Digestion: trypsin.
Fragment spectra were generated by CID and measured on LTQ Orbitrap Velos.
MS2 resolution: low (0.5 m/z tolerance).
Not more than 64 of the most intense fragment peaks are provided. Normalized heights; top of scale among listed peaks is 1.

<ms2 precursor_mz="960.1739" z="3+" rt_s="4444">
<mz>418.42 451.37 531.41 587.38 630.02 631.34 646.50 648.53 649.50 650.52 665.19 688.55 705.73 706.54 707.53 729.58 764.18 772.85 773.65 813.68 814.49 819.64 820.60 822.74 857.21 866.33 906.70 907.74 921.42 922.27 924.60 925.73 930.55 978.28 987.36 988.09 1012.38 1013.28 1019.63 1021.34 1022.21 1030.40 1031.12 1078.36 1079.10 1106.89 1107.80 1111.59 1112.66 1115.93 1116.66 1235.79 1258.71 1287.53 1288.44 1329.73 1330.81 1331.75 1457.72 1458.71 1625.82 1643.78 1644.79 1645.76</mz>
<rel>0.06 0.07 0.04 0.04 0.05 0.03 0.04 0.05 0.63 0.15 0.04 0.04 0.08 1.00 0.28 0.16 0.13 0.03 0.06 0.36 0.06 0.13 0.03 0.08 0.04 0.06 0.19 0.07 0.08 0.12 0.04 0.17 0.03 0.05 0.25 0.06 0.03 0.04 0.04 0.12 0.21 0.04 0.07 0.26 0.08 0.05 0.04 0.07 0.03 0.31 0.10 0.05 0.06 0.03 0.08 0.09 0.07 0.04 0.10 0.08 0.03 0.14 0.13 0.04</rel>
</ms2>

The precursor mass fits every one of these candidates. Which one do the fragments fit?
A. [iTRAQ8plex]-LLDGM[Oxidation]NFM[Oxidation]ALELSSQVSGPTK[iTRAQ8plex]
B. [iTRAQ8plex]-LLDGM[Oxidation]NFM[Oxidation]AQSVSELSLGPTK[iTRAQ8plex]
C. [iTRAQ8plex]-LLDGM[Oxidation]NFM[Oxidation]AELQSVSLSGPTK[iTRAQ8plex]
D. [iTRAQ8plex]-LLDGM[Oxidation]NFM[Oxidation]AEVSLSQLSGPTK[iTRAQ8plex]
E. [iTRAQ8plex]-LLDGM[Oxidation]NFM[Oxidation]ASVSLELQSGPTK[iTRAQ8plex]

Candidate B: [iTRAQ8plex]-LLDGM[Oxidation]NFM[Oxidation]AQSVSELSLGPTK[iTRAQ8plex].

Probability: 0.99
Assigned peaks: y4 (706.54) | y3 (649.50) | b12-H2O(2+) (813.68) | b18(2+) (1115.93) | y4+i (707.53) | b17-H2O(2+) (1078.36) | b15(2+) (987.36) | y6 (906.70) | b10(2+) (729.58) | y3+i (650.52) | b12 (1643.78) | y5 (819.64) | b12+i (1644.79) | b11-H2O(2+) (764.18) | b10 (1457.72) | b9 (1329.73) | b14-H2O(2+) (921.42) | b10+i (1458.71) | y1 (451.37) | b7 (1111.59) | y6+i (907.74) | b9+i (1330.81) | b8 (1258.71) | b1 (418.42) | y9 (1235.79) | b3 (646.50) | y7 (1019.63) | y4-H2O (688.55) | b2 (531.41) | b14(2+) (930.55) | y5+i (820.60) | b7+i (1112.66) | b12-H2O (1625.82)